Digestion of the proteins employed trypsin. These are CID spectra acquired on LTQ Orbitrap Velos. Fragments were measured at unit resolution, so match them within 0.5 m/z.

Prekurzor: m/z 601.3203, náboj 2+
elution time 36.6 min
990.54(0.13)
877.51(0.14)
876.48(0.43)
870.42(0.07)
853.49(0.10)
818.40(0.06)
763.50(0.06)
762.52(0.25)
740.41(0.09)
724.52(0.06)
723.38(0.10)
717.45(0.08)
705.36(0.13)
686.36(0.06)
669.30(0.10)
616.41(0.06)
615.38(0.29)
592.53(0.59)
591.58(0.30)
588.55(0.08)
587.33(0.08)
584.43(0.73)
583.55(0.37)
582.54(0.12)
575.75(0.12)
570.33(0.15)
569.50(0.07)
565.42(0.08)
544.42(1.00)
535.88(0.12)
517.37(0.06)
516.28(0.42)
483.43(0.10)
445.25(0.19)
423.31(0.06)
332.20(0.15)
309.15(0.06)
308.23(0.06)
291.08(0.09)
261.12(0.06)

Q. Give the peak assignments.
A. 261.12: y2; 332.20: y3; 445.25: y4; 516.28: y5; 615.38: y6; 762.52: y7; 876.48: y8; 990.54: y9; 544.42: y10++; 587.33: b5; 686.36: b6; 870.42: b8; 309.15: b3-NH3; 669.30: b6-NH3; 740.41: b7-NH3; 853.49: b8-NH3; 592.53: prec-H2O++; 517.37: y5 isotope; 616.41: y6 isotope; 763.50: y7 isotope; 877.51: y8 isotope

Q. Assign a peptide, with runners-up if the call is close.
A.
  NPNNFVALANK	0.99

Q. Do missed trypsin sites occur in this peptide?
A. Missed cleavages: none.

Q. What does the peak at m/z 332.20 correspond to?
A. m/z 332.20: y3, the last 3 residues (ANK), charge 1+.

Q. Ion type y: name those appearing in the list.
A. y2, y3, y4, y5, y6, y7, y8, y9 and y10.